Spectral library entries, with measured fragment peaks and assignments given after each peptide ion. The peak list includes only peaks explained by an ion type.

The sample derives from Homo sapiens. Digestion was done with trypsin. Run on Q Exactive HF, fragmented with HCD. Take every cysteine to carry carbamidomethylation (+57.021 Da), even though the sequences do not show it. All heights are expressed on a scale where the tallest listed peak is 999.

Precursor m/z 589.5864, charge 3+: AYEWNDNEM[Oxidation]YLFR
102.055 101 E immonium
120.081 76 F immonium
136.076 999 Y immonium
158.092 37 y1-NH3
159.091 205 W immonium
175.119 197 y1
207.113 578 a2
230.078 42 int ND
235.107 209 b2
249.159 34 int YL-CO
265.117 40 int YE-CO
277.154 23 int YL
293.113 45 int YE
301.129 21 int WN
305.160 64 y2-NH3
322.187 208 y2
364.149 54 b3
435.270 218 y3
598.334 355 y4
681.370 149 y5-CH4SO
745.369 48 y5
810.411 61 y6-CH4SO
874.415 29 y6
924.450 51 y7-CH4SO
1039.483 45 y8-CH4SO
1153.531 52 y9-CH4SO
Match probability: 99%